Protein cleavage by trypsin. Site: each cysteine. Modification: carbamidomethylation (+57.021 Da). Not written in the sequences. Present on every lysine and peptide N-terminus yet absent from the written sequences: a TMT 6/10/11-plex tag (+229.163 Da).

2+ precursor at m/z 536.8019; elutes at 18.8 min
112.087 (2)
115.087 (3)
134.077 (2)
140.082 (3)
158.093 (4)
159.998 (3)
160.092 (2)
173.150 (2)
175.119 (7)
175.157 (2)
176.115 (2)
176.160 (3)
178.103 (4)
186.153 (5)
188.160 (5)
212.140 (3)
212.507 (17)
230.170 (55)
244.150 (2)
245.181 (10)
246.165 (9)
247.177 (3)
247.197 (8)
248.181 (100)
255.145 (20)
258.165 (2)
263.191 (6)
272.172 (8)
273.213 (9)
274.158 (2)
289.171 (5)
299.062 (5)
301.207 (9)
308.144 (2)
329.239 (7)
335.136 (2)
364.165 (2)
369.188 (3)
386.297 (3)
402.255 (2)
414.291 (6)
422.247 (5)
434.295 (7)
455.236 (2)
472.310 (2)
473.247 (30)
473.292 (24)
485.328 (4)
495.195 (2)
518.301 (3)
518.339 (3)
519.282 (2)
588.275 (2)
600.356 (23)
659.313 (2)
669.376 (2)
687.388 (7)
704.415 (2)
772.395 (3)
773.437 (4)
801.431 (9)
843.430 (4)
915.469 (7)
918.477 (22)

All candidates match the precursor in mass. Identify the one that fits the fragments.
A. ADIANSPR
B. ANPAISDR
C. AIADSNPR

Answer: C
Per candidate, the matched b and y ions number 7 for A, 3 for B and 12 for C.

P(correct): 0.99
Fragment assignments:
230.170,cleaved tag
473.247,y4
600.356,b4
255.145,y2-NH3
801.431,b6
301.207,b1
273.213,a1
272.172,y2
175.119,y1
687.388,b5
414.291,b2
485.328,b3
158.093,y1-NH3
773.437,a6
386.297,a2
772.395,y7
369.188,y3-NH3
659.313,y6
112.087,imm R-NH3
669.376,b5-H2O
455.236,y4-H2O
588.275,y5